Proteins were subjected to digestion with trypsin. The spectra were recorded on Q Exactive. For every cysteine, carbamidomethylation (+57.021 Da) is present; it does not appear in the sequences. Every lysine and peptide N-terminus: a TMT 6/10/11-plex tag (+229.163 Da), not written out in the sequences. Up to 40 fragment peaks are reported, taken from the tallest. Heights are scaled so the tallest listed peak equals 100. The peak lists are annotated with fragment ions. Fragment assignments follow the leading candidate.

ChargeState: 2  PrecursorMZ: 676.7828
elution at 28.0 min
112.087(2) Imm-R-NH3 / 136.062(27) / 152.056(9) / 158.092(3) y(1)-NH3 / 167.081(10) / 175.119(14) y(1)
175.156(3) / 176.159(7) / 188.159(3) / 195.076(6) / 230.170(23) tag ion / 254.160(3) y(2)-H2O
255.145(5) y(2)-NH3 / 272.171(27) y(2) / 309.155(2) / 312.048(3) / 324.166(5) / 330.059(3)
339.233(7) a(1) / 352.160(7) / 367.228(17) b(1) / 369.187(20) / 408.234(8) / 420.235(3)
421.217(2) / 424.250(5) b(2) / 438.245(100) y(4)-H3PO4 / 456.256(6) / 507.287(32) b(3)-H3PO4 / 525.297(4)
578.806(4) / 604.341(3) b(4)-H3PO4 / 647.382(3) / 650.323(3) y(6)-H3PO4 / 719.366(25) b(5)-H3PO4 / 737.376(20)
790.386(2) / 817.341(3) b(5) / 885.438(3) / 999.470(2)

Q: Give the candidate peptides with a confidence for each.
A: HGT[+79.9663]PDPS[+79.9663]PR (prob. 0.99)

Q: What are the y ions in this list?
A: y1 and y2.